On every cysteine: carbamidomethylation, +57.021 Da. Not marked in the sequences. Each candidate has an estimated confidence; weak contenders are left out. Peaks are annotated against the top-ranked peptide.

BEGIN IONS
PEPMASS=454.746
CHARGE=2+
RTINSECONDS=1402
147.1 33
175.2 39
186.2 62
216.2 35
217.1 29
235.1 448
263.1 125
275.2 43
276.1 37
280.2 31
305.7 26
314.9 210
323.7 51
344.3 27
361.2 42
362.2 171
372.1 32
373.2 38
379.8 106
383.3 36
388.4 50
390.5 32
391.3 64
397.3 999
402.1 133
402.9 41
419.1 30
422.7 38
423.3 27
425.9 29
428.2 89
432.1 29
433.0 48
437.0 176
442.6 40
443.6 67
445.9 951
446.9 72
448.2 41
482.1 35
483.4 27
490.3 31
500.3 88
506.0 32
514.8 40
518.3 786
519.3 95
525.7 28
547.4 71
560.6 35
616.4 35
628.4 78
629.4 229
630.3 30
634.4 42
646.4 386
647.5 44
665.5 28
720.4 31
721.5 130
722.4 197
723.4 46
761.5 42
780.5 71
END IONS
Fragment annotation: y1 +K (147.1) | y2 +K (275.2) | y3 +S (362.2) | y5 +GV (518.3) | y6 +Q (646.4) | y7++ +F (397.3) | b2 +DF (263.1) | b3 +Q (391.3) | b4 +G (448.2) | b5 +V (547.4) | b6 +S (634.4) | y3-H2O (344.3) | y5-H2O (500.3) | y6-H2O (628.4) | y6-NH3 (629.4) | y6-H2O++ (314.9) | b3-H2O (373.2) | b6-H2O (616.4) | a2 (235.1) | precursor-H2O++ (445.9) | y5 isotope (519.3) | y6-NH3 isotope (630.3) | y6 isotope (647.5)
Best hit: DFQGVSKK, 0.99
Modified residues: none
Formula: C40H65N11O13
Theoretical neutral mass: 907.4763 Da
Intensity explained: 70%
Residues the ladder does not order: none

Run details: Source species: Staphylococcus aureus subsp. aureus str. Newman. Proteolysis: trypsin. Spectra were acquired by CID fragmentation. The fragment scans are low resolution (about ±0.5 m/z).